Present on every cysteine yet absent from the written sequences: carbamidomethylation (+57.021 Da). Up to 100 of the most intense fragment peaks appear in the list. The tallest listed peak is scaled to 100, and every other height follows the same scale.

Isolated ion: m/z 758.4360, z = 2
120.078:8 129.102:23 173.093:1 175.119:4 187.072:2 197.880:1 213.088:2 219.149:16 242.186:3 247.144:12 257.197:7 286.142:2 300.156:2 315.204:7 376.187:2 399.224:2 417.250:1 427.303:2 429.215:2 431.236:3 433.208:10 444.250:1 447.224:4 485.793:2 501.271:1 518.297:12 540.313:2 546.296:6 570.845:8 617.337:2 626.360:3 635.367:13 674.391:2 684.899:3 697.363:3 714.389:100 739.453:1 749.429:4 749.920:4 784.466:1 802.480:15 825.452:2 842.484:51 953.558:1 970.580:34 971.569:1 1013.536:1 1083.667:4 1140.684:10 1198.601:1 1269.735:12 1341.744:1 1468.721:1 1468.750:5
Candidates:
#1 FVEGLKKPSVQQR	99%
Mods: none
Chemical formula: C68H114N20O19
Precursor mass error: +0.4 ppm
Share of listed intensity explained: 85%
Protein: Trehalose-6-phosphate synthase (SMACR_06043, A0A8S8ZHB7)
Assignments: 175.119 = y1 | 431.236 = y3 | 617.337 = y5 | 714.389 = y6 | 842.484 = y7 | 970.580 = y8 | 485.793 = y8²⁺ | 1083.667 = y9 | 1140.684 = y10 | 570.845 = y10²⁺ | 1269.735 = y11 | 635.367 = y11²⁺ | 684.899 = y12²⁺ | 247.144 = b2 | 376.187 = b3 | 433.208 = b4 | 546.296 = b5 | 674.391 = b6 | 802.480 = b7 | 1341.744 = b12 | 697.363 = y6-NH3 | 825.452 = y7-NH3 | 953.558 = y8-NH3 | 626.360 = y11-H2O²⁺ | 784.466 = b7-H2O | 219.149 = a2 | 518.297 = a5 | 749.429 = precursor-H2O²⁺ | 749.920 = precursor-NH3²⁺ | 187.072 = int EG | 242.186 = int LK | 257.197 = int KK | 286.142 = int VEG | 300.156 = int EGL | 399.224 = int VEGL | 427.303 = int GLKK

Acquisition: Source organism: Sordaria macrospora. The sample was digested using trypsin.